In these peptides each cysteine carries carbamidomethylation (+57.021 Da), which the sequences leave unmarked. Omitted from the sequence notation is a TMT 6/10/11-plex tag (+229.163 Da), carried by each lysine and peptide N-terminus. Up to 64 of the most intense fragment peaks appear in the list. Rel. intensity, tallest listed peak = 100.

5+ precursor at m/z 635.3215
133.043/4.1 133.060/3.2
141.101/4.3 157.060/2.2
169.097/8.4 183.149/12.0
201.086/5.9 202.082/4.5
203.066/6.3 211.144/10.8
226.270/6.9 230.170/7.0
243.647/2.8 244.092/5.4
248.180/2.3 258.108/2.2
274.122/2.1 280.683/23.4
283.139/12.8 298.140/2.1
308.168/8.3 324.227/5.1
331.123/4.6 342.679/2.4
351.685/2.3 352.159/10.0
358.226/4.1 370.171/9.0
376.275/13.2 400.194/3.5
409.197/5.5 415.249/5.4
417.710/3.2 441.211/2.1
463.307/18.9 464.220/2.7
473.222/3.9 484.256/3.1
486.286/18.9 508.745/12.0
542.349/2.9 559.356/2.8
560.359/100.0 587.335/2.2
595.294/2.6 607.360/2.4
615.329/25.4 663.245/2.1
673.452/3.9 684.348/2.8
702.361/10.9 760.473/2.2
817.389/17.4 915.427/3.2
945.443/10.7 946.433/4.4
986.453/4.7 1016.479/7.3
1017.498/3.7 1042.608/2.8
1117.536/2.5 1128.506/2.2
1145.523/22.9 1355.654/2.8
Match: QGAESDQAEPIICSSGAEAPANSLPSK (prob. 99%)
Precursor error: -1.5 ppm
Bonds covered: 15 of 26
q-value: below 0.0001
Source protein: Mitochondrial antiviral-signaling protein (MAVS, Q7Z434)
Species: Homo sapiens
Precursor neutral mass: 3171.571 Da
Order not shown by the fragments: P10-I11, I12-A19, P20-N22, S23-L24
Ion assignments:
* 560.359 = y3
* 615.329 = b4
* 280.683 = y3²⁺
* 1145.523 = b9
* 463.307 = y2
* 486.286 = b3
* 817.389 = b6
* 376.275 = y1
* 283.139 = PAN internal
* 183.149 = PI-CO internal
* 702.361 = b5
* 211.144 = PI internal
* 945.443 = b7
* 370.171 = PANS internal
* 169.097 = AP internal
* 1016.479 = b8
* 230.170 = intact tag
* 203.066 = SD internal
* 201.086 = AE internal
* 415.249 = b2
* 244.092 = DQ internal
* 324.227 = PII internal
* 331.123 = SDQ internal
* 202.082 = NS internal
* 141.101 = AP-CO internal
* 133.043 = C(cam) immonium
* 358.226 = b1
* 484.256 = PIIC internal
* 542.349 = y3-H2O
* 684.348 = b5-H2O
* 1355.654 = b11
* 1042.608 = y8
* 1117.536 = a9
* 760.473 = y5
* 258.108 = GAE internal
* 1128.506 = b9-NH3
* 587.335 = a4
* 274.122 = IC internal
* 298.140 = AEP internal

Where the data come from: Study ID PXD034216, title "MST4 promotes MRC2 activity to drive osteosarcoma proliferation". Source species: Homo sapiens. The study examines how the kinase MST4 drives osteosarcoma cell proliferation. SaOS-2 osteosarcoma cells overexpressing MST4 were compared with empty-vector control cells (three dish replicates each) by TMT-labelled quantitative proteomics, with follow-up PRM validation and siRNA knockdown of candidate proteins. Sample conditions: strain: SaOS-2; material: osteosarcoma cells; tmt mix: MST4 overexpression and empty vector control, three replicates each. The proteins had been digested by trypsin. The instrument in this experiment was Orbitrap Fusion; ions were fragmented by HCD.